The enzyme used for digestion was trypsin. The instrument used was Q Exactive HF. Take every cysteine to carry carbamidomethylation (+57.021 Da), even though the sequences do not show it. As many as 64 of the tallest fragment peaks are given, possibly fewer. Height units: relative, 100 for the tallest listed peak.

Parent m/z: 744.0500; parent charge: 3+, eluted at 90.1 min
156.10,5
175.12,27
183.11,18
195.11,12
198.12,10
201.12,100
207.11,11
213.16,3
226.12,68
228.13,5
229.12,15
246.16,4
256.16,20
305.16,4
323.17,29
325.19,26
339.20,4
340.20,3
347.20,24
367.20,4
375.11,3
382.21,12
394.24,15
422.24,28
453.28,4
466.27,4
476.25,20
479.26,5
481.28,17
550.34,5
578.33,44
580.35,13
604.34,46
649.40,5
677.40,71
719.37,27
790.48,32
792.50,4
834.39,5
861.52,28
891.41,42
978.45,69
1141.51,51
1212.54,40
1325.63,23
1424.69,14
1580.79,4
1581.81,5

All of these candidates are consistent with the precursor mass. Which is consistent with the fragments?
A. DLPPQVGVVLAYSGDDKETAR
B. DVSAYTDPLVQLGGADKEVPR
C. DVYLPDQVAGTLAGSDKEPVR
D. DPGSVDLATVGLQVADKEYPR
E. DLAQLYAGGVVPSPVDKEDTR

Answer: A
b and y ions matched: 15 for A, 1 for B, 1 for C, 1 for D and 2 for E.

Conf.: 0.99
Identified fragments:
y1	175.12
int(PP)	195.11
int(PQ-CO)	198.12
a2	201.12
int(VL)	213.16
int(PQ)	226.12
int(QV)	228.13
b2	229.12
y2	246.16
int(VGV)	256.16
int(PPQ)	323.17
int(PQV)	325.19
y3	347.20
int(SGDD)	375.11
int(PQVG)	382.21
int(PPQV)	422.24
y4	476.25
int(PPQVG)	479.26
int(PQVGV)	481.28
int(PPQVGV)	578.33
int(PQVGVV)	580.35
y5	604.34
y6	719.37
y7	834.39
y8	891.41
y9	978.45
y10	1141.51
y11	1212.54
y12	1325.63
y13	1424.69
y15	1580.79